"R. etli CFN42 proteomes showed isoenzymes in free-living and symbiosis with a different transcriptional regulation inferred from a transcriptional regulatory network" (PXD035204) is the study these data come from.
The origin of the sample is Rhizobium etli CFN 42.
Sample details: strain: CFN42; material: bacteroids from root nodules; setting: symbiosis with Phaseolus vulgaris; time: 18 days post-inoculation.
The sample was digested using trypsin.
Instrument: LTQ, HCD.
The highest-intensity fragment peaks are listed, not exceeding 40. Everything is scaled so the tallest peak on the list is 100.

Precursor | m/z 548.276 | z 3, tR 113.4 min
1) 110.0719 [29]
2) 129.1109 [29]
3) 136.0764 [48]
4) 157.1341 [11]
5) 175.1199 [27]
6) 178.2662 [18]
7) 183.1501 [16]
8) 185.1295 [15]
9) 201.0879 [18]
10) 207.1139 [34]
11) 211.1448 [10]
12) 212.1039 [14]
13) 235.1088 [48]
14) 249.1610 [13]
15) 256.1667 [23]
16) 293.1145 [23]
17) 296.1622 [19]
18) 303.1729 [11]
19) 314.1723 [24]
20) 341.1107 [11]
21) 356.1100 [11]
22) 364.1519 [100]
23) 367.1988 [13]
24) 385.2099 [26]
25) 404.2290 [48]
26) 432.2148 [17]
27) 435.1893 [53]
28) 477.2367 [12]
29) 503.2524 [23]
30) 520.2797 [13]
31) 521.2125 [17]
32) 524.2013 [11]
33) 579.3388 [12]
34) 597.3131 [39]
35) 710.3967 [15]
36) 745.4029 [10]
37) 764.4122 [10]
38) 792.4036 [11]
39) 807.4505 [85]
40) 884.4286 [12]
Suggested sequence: EN[Deamidated]ESVYIPLGEVHR
Estimated probability: 0.80
Other candidates: another sequence or form (0.20)
Fragment ions: 110.07 -> imm(H), 136.08 -> imm(Y), 175.12 -> y(1), 356.11 -> b(3)-H2O, 404.23 -> y(7)^2, 597.31 -> y(5), 710.40 -> y(6), 807.45 -> y(7)